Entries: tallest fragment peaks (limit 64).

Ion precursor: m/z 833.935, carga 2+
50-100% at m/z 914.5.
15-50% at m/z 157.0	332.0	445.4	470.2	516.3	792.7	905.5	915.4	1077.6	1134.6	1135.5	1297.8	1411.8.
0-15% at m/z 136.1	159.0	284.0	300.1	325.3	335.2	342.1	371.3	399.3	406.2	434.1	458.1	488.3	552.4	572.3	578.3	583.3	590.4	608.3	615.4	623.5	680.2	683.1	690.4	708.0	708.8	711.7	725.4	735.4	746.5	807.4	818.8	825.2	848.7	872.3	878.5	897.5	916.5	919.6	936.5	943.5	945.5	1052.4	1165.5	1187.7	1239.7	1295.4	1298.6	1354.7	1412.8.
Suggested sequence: VGVGGYGYPAMVALNAK - very strong
Theoretical neutral mass: 1665.8549 Da
Bond coverage: 12 of 16
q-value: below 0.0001
Observed mass: 1665.855 Da
Ion assignments: 914.5 y9; 1134.6 y11; 915.4 y9 isotope; 516.3 y5; 1411.8 y14; 332.0 y3; 1135.5 y11 isotope; 1297.8 y12; 1077.6 y10; 157.0 b2; 445.4 y4; 1412.8 y14 isotope; 1052.4 b11; 136.1 Y immonium; 897.5 y9-NH3; 342.1 a5; 746.5 y7; 735.4 b8-H2O; 615.4 y6; 825.2 precursor-H2O^2; 590.4 b7; 1354.7 y13; 572.3 b7-H2O; 458.1 y9^2; 1298.6 y12 isotope

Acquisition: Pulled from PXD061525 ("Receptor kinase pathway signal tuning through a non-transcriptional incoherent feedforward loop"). Sample: Arabidopsis thaliana. The study asks how CLE45 peptide signalling through the receptor kinase BAM3 regulates its downstream effector MAKR5 in Arabidopsis vascular development. MAKR5-GFP was immunoprecipitated from wild-type or bam3-2 backgrounds after mock or CLE45 treatment in three experiments (roots, seedlings, VISUAL-assay cotyledons). Interactors and MAKR5 phosphorylation were analysed by LC-MS/MS. Anti-GFP immunoprecipitation of MAKR5-GFP, SDS-PAGE, in-gel trypsin digestion (5 lane slices for shotgun, or MAKR5 band for phospho analysis); nano-LC C18 on an Orbitrap Fusion, DDA top speed, HCD, ion-trap MS2. Sample details: treatment: CLE45 peptide; material: roots; dose: 20 nM; time: 3 h treatment; extract: anti-GFP immunoprecipitate, gel lane 15-250 kDa. The sample was digested using trypsin. Note that the instrument was Orbitrap Fusion. Expect fragment mass errors of up to 0.5 m/z.